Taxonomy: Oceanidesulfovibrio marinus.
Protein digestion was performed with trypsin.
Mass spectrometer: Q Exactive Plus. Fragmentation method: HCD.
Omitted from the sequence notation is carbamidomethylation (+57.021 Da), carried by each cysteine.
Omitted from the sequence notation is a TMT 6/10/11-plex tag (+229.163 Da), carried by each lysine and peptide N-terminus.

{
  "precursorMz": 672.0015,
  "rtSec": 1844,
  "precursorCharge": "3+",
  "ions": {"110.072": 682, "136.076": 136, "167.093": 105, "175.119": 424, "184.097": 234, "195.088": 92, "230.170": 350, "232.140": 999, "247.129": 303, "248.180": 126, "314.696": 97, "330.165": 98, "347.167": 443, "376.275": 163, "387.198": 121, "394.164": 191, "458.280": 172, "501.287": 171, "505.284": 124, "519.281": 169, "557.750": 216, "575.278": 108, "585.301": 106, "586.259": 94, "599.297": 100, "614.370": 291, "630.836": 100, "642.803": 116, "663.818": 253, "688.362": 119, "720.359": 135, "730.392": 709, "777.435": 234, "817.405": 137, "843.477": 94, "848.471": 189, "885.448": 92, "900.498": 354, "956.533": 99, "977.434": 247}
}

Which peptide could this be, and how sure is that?
GSLGADIGHCELIDN(+0.98)GR, probability 99%

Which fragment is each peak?
110.07	imm(H)
167.09	internal GH-CO
175.12	y1+
195.09	internal GH
230.17	intact tag
232.14	y2+
347.17	y3+
519.28	b9++
557.75	y9++
575.28	y5+
586.26	y10++
599.30	b10++
642.80	y11++
663.82	b11++
688.36	y6+
720.36	b12++
730.39	b6+
817.41	y7+
843.48	b7+
900.50	b8+
977.43	y8+

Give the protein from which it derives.
Right handed beta helix region (DQK91_12375, A0A6P1ZJR5), residues 202 to 218 (other genes whose proteins hold it: 1).

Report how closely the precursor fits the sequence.
Calculated m/z: 672.0002; error: +1.9 ppm.

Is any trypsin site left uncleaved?
No, none.

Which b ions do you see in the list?
b6, b7, b8, b9, b10, b11 and b12.